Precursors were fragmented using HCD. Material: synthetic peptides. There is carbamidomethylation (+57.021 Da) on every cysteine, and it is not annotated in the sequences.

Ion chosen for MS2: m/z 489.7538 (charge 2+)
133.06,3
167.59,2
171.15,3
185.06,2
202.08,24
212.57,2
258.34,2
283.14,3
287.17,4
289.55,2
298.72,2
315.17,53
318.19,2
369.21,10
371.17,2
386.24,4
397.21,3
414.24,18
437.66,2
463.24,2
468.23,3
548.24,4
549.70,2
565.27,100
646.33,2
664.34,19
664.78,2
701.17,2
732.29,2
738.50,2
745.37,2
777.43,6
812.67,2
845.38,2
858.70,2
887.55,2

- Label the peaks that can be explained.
  133.06 is y1 +N, 371.17 is y3 +HT, 565.27 is y5 +PP, 283.14 is y5^2+, 664.34 is y6 +V, 777.43 is y7 +L, 202.08 is b2 +SN, 315.17 is b3 +L, 414.24 is b4 +V, 548.24 is y5-NH3, 646.33 is y6-H2O, 185.06 is b2-NH3, 397.21 is b4-NH3, 287.17 is a3, 386.24 is a4

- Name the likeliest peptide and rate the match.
  SNLVPPHTN 0.99

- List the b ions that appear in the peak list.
  b2, b3 and b4.